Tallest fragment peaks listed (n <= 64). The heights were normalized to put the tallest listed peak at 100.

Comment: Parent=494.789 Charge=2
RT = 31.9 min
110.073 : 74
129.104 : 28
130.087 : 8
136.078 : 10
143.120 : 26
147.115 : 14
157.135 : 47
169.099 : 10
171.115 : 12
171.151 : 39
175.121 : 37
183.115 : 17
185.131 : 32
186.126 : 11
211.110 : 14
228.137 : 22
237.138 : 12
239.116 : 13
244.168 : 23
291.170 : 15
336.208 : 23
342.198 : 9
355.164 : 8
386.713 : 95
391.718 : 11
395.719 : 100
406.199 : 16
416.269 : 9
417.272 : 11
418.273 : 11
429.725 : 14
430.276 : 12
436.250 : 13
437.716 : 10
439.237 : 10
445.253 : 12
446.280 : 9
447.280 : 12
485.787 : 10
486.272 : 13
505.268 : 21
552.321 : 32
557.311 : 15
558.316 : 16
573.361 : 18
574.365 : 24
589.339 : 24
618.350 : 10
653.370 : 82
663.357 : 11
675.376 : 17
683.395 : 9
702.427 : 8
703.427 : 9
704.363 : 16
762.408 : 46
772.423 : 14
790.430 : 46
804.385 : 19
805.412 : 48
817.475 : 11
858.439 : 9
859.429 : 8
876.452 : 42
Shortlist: {"VVHTITYR": "99%"}
Modified residues: none; Formula: C45H73N13O12; Share of listed intensity explained: 44%; Bonds covered: 6 of 7; From protein: Nitrate ABC transporter ATPase (C122C_0766, A0A9Q3SXX8); Termini: one end was not made by the enzyme
Ion assignments: [(110.073, "Imm-H"), (136.078, "Imm-Y"), (171.151, "a2"), (175.121, "y1"), (237.138, "internal-VH"), (239.116, "internal-HT"), (336.208, "b3"), (386.713, "y6-H2O++"), (395.719, "y6++"), (436.250, "y7-H2O++"), (439.237, "y3"), (445.253, "y7++"), (485.787, "parent-H2O++"), (486.272, "parent-NH3++"), (552.321, "y4"), (653.370, "y5"), (772.423, "y6-H2O"), (790.430, "y6")]

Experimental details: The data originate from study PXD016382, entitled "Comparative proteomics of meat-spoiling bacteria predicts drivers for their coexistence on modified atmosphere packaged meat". Recorded for this sample: material: bacterial cells; medium: meat simulation medium; time: exponential growth phase. The protein sample was treated with trypsin for digestion. Peptides were fragmented with HCD and the spectra were recorded on Q Exactive HF-X.